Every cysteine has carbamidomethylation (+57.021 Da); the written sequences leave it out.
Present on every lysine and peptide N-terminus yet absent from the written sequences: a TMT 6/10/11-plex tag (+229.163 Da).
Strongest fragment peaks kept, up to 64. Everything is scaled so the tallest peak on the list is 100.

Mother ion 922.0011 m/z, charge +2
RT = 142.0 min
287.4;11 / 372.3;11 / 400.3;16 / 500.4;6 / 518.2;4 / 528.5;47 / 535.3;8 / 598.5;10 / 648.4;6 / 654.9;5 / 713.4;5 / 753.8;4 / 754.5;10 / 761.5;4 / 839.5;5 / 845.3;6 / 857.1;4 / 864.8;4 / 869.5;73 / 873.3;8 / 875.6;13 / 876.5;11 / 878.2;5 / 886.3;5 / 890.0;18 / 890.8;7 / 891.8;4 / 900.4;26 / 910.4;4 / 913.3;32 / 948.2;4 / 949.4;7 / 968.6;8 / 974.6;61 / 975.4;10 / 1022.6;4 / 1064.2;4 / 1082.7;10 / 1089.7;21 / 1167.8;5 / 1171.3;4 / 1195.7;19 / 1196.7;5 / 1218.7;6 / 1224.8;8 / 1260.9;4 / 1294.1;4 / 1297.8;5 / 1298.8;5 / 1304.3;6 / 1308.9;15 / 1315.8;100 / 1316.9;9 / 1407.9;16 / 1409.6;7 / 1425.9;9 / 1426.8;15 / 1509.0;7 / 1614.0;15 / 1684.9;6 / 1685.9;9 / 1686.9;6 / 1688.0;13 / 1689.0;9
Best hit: GLQPEDVNLLVTCR (very high, 99%)
Molecular formula: C76[13C]4H136N21[15N]O25S
Theoretical neutral mass: 1841.9872 Da
Backbone bonds with an ion: 12 of 13
Source protein: Sodium/myo-inositol cotransporter (Slc5a3, Q9JKZ2)
Protein positions: 597-610
Protein's organism: Mus musculus
Neutral mass: 1841.988 Da
Peaks accounted for:
535.3	y4
648.4	y5
761.5	y6
875.6	y7
974.6	y8
1089.7	y9
1218.7	y10
1315.8	y11
287.4	b1
400.3	b2
528.5	b3
754.5	b5
869.5	b6
968.6	b7
1082.7	b8
1195.7	b9
1308.9	b10
1407.9	b11
1509.0	b12
1297.8	y11-H2O
1298.8	y11-NH3
1425.9	y12-H2O
1426.8	y12-NH3
372.3	a2
500.4	a3
1167.8	a9
913.3	precursor-H2O++
975.4	y8 M+1
1196.7	b9 M+1
1316.9	y11 M+1

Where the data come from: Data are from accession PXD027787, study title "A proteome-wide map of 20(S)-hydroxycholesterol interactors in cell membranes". The sample analysed here came from Mus musculus. Sample details: strain: NIH3T3; material: cell lysate; extract: biotinylated 20(S)-hydroxycholesterol probe pulldown; method: TMT10plex labelling, real-time search. Proteins were subjected to digestion with trypsin. Method used for fragmentation: CID. Expect fragment mass errors of up to 0.5 m/z.